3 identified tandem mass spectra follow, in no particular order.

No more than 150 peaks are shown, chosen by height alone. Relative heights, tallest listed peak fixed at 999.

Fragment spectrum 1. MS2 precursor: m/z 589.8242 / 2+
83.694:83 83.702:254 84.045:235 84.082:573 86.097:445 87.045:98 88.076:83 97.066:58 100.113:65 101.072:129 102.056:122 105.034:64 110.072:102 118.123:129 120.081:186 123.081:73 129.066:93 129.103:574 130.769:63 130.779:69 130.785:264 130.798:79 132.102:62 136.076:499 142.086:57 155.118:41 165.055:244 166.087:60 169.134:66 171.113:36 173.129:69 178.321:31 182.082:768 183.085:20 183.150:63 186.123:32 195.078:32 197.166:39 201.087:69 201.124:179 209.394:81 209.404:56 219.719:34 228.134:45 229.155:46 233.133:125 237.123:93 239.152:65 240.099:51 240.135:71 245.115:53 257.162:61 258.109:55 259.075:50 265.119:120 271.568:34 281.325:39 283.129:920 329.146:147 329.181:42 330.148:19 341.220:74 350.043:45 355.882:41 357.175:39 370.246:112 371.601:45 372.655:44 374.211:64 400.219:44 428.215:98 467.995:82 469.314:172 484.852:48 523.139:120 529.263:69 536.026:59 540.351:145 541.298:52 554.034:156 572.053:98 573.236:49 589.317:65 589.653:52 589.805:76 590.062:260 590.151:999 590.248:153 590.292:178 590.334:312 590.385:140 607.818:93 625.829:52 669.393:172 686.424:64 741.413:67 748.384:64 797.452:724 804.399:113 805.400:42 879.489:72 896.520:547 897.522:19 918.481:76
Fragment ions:
ion	m/z
imm(E-H2O)	84.045
imm(K-NH3)	84.082
imm(L/I)	86.097
imm(Q)	101.072
imm(E)	102.056
imm(Y)	136.076
internal VA	171.113
internal VT-CO	173.129
y1	182.082
y1 M+1	183.085
internal AE	201.087
internal VT	201.124
internal QV	228.134
b2-H2O	239.152
internal EQ-H2O	240.099
b2-NH3	240.135
b2	257.162
internal EQ	258.109
y2-H2O	265.119
y2	283.129
internal AEQ	329.146
internal QVT	329.181
internal AEQ M+1	330.148
internal QLV	341.220
internal EQV	357.175
b3	370.246
internal VAEQ	428.215
b4	469.314
b5	540.351
b6	669.393
b7	797.452
b8-NH3	879.489
b8	896.520
b8 M+1	897.522
Candidate sequences:
1) KQLVAEQVTY: 99%
Explained intensity: 48%
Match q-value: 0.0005
Taxon: Homo sapiens
Observed mass: 1177.634 Da

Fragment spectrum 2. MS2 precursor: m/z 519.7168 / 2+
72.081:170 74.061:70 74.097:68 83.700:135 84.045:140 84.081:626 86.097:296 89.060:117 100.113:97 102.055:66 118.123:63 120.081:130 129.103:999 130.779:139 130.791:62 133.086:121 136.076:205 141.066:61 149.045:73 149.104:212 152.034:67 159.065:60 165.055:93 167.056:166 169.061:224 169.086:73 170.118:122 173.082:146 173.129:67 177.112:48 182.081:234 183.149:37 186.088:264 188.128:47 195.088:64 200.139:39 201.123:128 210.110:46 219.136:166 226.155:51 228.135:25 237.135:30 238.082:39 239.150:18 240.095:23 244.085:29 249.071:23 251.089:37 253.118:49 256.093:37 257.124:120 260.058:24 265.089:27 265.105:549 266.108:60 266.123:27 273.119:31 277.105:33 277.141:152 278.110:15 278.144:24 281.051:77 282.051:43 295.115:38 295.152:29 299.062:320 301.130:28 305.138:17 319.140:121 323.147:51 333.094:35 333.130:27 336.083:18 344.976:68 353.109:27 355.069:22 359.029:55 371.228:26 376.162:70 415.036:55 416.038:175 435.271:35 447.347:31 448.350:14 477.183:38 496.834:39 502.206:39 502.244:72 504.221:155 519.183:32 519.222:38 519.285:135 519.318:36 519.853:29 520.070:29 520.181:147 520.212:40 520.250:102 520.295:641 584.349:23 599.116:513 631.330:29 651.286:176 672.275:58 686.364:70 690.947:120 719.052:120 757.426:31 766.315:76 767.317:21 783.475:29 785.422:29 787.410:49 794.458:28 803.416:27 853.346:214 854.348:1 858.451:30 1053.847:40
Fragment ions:
ion	m/z
imm(Q-NH3)	84.045
imm(F)	120.081
imm(Y)	136.076
b2-NH3	169.061
y1	182.081
b2	186.088
b3-NH3	256.093
b3	273.119
y2-H2O	301.130
y2	319.140
y3	376.162
y5	504.221
y6	651.286
y7	766.315
y7 M+1	767.317
y8	853.346
y8 M+1	854.348
Candidate sequences:
1) GQSDFGAGHY: 99%
Explained intensity: 18%
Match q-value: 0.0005
Taxon: Homo sapiens
Observed mass: 1037.419 Da

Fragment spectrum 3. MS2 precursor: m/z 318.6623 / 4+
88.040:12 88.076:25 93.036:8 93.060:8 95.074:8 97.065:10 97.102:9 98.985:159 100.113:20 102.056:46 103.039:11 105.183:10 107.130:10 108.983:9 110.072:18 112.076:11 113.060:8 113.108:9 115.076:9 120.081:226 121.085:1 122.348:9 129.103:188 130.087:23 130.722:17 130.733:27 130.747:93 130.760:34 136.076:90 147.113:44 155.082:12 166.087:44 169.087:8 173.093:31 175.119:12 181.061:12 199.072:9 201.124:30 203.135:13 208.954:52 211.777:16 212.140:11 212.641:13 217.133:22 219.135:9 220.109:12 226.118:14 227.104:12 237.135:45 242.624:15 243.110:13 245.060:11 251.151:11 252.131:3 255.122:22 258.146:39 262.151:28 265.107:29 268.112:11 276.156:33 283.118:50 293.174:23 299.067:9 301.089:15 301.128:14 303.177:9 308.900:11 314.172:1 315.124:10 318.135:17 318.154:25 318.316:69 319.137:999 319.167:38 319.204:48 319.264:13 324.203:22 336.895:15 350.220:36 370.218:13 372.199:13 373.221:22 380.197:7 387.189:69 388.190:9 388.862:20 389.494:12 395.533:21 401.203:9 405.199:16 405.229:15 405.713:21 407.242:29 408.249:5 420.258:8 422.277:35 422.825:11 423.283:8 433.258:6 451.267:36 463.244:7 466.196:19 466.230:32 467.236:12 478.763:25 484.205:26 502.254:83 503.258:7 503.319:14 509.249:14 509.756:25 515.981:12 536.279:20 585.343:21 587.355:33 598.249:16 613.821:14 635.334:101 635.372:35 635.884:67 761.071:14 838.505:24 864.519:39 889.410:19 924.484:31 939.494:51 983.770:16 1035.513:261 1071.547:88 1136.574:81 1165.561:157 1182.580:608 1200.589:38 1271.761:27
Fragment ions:
ion	m/z
imm(D)	88.040
imm(E)	102.056
imm(F)	120.081
imm(F) M+1	121.085
imm(Y)	136.076
y1	166.087
a2	173.093
y4++	293.174
y6-H2O++	405.713
internal YKK	420.258
y3	422.277
y3 M+1	423.283
y7++	478.763
y8++	536.279
y4	585.343
y7-NH3	939.494
y8	1071.547
y9-H2O	1182.580
y9	1200.589
Candidate sequences:
1) AEDKENYKKF: 99%
Explained intensity: 25%
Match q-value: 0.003
Observed mass: 1270.620 Da

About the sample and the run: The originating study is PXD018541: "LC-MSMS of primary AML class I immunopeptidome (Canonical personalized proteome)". This one is from Homo sapiens. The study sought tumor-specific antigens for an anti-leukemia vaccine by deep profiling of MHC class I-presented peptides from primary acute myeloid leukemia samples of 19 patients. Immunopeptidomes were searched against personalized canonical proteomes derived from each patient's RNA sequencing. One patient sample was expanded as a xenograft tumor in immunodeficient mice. Note that the peptides were measured with no protease digestion. The spectra were recorded on Q Exactive HF.